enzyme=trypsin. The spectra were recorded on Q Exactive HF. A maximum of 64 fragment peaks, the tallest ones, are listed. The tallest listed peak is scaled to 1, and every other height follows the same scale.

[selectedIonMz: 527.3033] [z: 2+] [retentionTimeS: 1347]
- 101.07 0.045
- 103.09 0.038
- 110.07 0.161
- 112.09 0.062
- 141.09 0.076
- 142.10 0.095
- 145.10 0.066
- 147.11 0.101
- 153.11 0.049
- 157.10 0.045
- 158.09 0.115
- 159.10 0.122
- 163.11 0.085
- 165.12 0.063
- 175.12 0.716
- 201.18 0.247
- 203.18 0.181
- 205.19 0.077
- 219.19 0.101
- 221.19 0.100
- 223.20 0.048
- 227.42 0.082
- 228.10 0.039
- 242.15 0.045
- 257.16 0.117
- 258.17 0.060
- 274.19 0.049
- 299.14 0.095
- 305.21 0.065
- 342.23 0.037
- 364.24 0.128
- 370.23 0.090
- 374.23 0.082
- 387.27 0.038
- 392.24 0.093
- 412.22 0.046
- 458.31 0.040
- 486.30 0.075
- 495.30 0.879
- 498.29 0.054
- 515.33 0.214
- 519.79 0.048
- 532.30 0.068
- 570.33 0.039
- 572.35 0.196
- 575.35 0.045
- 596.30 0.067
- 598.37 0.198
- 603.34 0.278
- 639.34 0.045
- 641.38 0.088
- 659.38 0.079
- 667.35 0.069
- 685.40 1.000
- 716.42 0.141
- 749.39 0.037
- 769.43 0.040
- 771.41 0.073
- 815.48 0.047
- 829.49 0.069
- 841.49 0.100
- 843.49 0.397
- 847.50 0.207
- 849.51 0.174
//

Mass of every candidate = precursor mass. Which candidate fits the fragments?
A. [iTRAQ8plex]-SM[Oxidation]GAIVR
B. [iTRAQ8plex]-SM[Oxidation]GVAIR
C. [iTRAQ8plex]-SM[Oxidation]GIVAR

The answer is A. For the b and y ions, the match counts are 9 for A, 6 for B and 6 for C.

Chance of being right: 0.99
Matched peaks: 112.09: imm R-NH3, 158.09: y1-NH3, 175.12: y1, 242.15: GAI internal, 257.16: y2-NH3, 258.17: y5++, 274.19: y2, 364.24: a1, 387.27: y3, 392.24: b1, 458.31: y4, 495.30: prec-CH4SO++, 515.33: y5, 532.30: b3-CH4SO, 596.30: b3, 598.37: y6-CH4SO, 603.34: b4-CH4SO, 639.34: a4, 667.35: b4, 716.42: b5-CH4SO